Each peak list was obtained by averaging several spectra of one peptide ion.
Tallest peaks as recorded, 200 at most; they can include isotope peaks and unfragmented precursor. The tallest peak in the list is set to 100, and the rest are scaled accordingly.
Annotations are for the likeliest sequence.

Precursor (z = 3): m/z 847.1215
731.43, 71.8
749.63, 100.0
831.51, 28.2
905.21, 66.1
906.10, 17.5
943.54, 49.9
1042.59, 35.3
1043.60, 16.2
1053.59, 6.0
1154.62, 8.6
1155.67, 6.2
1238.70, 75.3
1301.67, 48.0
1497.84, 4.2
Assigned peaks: 731.43 [y7]; 749.63 [b11++]; 905.21 [b14++]; 943.54 [y9]; 1042.59 [y10]; 1043.60 [y10 isotope]; 1053.59 [b7]; 1154.62 [b8]; 1155.67 [b8 isotope]; 1238.70 [y12]; 1301.67 [b9]; 1497.84 [b11]
Leading candidate: (itraq4)-RMPTFFETFPVVLVDGDGIVR 0.90
Chemical formula: C115[13C]3H183N28[15N]O31S; Explained intensity: 91%; From protein: Photosystem II CP47 reaction center protein (psbB, P56777); Residues: 358-378; Protein's organism: Arabidopsis thaliana; Order not shown by the fragments: R1-E7, P10-V11, L13-V14, D15-R21

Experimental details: Sample organism: Arabidopsis thaliana. Which fragmentation method? CID. Fragment tolerance: 0.5 m/z.